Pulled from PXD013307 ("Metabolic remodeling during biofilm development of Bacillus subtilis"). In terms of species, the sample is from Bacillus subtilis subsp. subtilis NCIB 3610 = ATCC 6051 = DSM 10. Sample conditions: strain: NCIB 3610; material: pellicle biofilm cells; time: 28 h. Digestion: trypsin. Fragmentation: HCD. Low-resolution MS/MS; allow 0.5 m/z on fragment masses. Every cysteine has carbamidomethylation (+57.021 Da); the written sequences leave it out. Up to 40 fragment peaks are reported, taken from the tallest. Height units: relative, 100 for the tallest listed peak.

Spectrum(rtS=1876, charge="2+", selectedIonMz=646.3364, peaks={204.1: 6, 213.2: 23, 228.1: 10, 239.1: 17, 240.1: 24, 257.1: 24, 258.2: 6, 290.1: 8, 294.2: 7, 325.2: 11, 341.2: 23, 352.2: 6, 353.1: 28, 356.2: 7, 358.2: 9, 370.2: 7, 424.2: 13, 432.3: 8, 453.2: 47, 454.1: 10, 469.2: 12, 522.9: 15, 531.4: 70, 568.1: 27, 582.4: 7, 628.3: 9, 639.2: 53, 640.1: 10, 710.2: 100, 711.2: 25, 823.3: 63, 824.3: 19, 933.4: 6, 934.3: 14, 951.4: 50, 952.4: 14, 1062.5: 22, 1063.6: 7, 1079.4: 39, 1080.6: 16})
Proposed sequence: LVQQLAADYDR (99%)
Modified residues: none
Monoisotopic mass: 1290.6568 Da
Error: +1.1 ppm
Explained intensity: 76%
Taxon: Bacillus subtilis
Measured neutral mass: 1290.658 Da
Stretches of unproven order: L1-V2, D10-R11
Fragment assignments: 710.2 -> y_6, 531.4 -> y_9-H2O++, 823.3 -> y_7, 639.2 -> y_5, 951.4 -> y_8, 453.2 -> y_3, 1079.4 -> y_9, 568.1 -> y_4, 711.2 -> y_6 isotope, 213.2 -> b_2, 341.2 -> b_3, 1062.5 -> y_9-NH3, 824.3 -> y_7 isotope, 1080.6 -> y_9 isotope, 934.3 -> y_8-NH3, 952.4 -> y_8 isotope, 469.2 -> b_4, 454.1 -> y_3 isotope, 640.1 -> y_5 isotope, 290.1 -> y_2, 582.4 -> b_5, 1063.6 -> y_9-NH3 isotope, 933.4 -> y_8-H2O